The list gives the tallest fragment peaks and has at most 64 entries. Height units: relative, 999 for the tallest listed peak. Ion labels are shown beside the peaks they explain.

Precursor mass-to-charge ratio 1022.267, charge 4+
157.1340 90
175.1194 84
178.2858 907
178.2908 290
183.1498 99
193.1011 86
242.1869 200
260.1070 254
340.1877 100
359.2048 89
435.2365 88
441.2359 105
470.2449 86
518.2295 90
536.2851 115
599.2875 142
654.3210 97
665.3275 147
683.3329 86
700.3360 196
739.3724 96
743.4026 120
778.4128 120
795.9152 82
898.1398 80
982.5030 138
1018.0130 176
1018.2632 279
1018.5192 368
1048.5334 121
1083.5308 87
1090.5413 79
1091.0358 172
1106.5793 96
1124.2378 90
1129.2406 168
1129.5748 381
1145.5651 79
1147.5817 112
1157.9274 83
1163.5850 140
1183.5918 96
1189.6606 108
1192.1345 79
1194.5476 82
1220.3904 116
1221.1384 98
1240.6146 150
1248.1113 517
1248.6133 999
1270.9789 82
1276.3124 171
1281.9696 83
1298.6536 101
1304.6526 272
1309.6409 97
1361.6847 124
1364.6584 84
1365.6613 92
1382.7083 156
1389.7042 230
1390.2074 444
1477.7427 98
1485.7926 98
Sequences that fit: none found

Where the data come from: The sample was taken from Escherichia coli. Conditions of this sample: fraction: peptide SEC fraction 5. Digestion enzyme: trypsin. MS instrument: Orbitrap Fusion Lumos | fragmentation: HCD.